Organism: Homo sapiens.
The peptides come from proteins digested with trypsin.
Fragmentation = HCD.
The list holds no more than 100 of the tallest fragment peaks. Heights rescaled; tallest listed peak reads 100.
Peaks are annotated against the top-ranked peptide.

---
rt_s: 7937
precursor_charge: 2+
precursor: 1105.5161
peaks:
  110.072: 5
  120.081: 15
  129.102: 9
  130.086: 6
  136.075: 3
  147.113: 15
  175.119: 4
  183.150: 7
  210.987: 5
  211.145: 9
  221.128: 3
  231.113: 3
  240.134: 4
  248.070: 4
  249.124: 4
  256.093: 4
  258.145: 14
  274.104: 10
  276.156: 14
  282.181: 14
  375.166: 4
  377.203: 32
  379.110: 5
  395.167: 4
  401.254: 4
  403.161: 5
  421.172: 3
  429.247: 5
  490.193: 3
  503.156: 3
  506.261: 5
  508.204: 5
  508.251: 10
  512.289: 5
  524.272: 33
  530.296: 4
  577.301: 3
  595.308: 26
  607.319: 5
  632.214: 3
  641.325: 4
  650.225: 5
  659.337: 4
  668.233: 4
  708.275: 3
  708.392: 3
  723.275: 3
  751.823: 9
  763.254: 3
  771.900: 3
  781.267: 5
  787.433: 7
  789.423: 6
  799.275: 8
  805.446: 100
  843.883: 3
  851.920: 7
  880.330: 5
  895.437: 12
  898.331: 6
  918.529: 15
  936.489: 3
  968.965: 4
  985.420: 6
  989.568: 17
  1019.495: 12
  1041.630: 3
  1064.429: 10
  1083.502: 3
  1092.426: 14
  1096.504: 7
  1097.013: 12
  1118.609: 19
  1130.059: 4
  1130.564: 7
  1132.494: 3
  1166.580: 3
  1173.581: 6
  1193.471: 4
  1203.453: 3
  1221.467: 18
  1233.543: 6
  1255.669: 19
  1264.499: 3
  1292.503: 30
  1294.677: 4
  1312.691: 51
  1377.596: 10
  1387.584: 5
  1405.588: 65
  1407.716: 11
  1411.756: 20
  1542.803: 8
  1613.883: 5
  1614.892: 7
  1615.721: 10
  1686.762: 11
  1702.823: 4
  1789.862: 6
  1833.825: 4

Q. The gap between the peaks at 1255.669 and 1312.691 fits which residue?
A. The spacing comes out at 57.022. That corresponds to glycine (G), residue mass 57.021.

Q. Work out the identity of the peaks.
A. 147.113 [y1 +K]; 276.156 [y2 +Q[Deamidated]]; 377.203 [y3 +T]; 524.272 [y4 +F]; 595.308 [y5 +A]; 708.392 [y6 +L]; 805.446 [y7 +P]; 918.529 [y8 +L]; 989.568 [y9 +A]; 1118.609 [y10 +E]; 1255.669 [y11 +H]; 1312.691 [y12 +G]; 1411.756 [y13 +V]; 1542.803 [y14 +M]; 771.900 [y14²⁺]; 1702.823 [y15 +C[Carbamidomethyl]]; 851.920 [y15²⁺]; 1789.862 [y16 +S]; 895.437 [y16²⁺]; 968.965 [y17²⁺ +F]; 1019.495 [y18²⁺ +T]; 274.104 [b3 +GDT]; 421.172 [b4 +F]; 508.204 [b5 +S]; 668.233 [b6 +C[Carbamidomethyl]]; 799.275 [b7 +M]; 1092.426 [b10 +VGH]; 1221.467 [b11 +E]; 1292.503 [b12 +A]; 1405.588 [b13 +L]; 751.823 [b14²⁺ +P]; 1615.721 [b15 +L]; 1686.762 [b16 +A]; 843.883 [b16²⁺]; 1833.825 [b17 +F]; 129.102 [y1-H2O]; 130.086 [y1-NH3]; 258.145 [y2-H2O]; 506.261 [y4-H2O]; 577.301 [y5-H2O]; 787.433 [y7-H2O]; 1294.677 [y12-H2O]; 256.093 [b3-H2O]; 403.161 [b4-H2O]; 490.193 [b5-H2O]; 650.225 [b6-H2O]; 781.267 [b7-H2O]; 880.330 [b8-H2O]; 1203.453 [b11-H2O]; 1387.584 [b13-H2O]; 1064.429 [a10]; 1193.471 [a11]; 1377.596 [a13]; 1096.504 [p-H2O²⁺]; 1097.013 [p-NH3²⁺]; 183.150 [internal LP-CO]; 211.145 [internal LP]; 221.128 [internal TF-CO]; 231.113 [internal TF-H2O]; 248.070 [internal SC[Carbamidomethyl]]; 249.124 [internal TF]; 282.181 [internal ALP]; 379.110 [internal SC[Carbamidomethyl]M]; 395.167 [internal GHEA]; 429.247 [internal PLAF]; 530.296 [internal PLAFT]; 659.337 [internal PLAFTQ[Deamidated]]; 110.072 [Imm-H]; 120.081 [Imm-F]

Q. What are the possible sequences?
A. GDTFSC[Carbamidomethyl]MVGHEALPLAFTQ[Deamidated]K 0.99

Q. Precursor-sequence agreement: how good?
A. The theoretical m/z is 1105.5165, which gives an error of -0.3 ppm.

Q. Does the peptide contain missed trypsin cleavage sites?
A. Missed cleavages: none.

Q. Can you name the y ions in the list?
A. y1, y2, y3, y4, y5, y6, y7, y8, y9, y10, y11, y12, y13, y14, y15, y16, y17 and y18.

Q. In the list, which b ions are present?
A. b3, b4, b5, b6, b7, b10, b11, b12, b13, b14, b15, b16 and b17.